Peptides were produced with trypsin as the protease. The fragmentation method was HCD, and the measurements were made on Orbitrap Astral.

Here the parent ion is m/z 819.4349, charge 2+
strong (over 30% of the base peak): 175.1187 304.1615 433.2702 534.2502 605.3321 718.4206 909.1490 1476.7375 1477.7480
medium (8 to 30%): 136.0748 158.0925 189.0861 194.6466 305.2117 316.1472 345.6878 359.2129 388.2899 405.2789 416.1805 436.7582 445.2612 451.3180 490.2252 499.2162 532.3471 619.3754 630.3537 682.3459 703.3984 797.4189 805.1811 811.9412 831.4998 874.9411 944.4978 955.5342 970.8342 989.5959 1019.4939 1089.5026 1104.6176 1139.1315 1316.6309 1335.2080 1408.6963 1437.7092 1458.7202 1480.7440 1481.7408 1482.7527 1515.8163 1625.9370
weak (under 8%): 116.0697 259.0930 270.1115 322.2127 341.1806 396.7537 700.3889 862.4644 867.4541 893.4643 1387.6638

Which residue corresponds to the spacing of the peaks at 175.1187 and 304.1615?
That is a gap of 129.0428, so it matches glutamate (E) (residue mass 129.0426).

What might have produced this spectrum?
[+304.2071]-QVSGLTVDTEER, 0.99

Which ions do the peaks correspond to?
y1 175.1187 | y2 304.1615 | y4 534.2502 | y9 1019.4939 | b1 433.2702 | b2 532.3471 | b3 619.3754 | b7 989.5959 | b8 1104.6176 | y1-NH3 158.0925 | y3-NH3 416.1805 | y10-NH3 1089.5026 | a1 405.2789 | int(TVD) 316.1472 | whole tag 305.2117

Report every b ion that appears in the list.
b1, b2, b3, b7 and b8.

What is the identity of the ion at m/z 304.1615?
The peak at m/z 304.1615 is assigned to y2, which represents the last 2 residues (ER), charge 1+.

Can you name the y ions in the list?
y1, y2, y4 and y9.

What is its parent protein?
Eukaryotic translation initiation factor 4 gamma 3 (EIF4G3, O43432), residues 776 to 787.